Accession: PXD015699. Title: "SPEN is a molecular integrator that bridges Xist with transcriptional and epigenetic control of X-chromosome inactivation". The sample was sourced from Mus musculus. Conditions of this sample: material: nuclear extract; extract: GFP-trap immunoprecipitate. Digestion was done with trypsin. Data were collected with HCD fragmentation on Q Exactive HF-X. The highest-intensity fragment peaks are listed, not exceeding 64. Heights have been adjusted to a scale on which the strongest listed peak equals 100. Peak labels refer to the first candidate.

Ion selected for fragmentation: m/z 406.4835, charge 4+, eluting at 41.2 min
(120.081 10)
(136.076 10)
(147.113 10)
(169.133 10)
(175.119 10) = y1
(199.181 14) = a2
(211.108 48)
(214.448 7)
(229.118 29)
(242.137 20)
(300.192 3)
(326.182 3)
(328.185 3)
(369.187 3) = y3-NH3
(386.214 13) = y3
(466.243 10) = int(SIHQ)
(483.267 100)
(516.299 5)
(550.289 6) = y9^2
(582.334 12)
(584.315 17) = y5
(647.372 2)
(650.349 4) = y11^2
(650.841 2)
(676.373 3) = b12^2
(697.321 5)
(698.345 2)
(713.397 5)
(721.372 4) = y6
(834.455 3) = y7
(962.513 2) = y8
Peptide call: ILPSIHQLHPTNPR (0.80); or ILPSIHQLHTPNPR (0.15)
The order of two neighbouring residues is in doubt.